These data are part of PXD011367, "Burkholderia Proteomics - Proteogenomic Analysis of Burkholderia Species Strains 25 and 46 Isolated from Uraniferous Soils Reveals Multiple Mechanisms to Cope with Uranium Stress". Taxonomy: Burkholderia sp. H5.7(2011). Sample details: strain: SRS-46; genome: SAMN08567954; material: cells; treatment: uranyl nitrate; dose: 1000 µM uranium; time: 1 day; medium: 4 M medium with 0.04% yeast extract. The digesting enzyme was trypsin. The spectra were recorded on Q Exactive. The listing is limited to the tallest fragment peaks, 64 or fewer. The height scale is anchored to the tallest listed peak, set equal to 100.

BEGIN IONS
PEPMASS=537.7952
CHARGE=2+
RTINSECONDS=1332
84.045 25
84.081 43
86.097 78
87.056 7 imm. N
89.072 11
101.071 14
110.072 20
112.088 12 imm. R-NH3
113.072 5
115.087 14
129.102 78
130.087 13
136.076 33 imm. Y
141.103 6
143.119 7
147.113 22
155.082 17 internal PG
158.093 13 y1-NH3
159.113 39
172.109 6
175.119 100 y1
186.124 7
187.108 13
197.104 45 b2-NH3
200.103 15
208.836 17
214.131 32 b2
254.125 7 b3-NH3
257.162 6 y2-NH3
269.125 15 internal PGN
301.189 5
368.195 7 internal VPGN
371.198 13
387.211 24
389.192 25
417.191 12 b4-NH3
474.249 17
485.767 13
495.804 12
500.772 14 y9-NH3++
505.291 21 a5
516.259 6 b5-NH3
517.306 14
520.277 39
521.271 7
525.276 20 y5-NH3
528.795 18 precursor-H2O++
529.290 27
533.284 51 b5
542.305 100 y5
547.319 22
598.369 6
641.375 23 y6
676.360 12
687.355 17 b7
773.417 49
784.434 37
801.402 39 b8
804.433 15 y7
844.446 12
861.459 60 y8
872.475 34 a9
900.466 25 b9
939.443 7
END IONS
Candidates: {"GRGYVPGNVR": 0.99}
Elemental formula: C46H75N17O13
Error: +2.6 ppm
Intensity explained: 49%
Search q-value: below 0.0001
Neutral mass: 1073.576 Da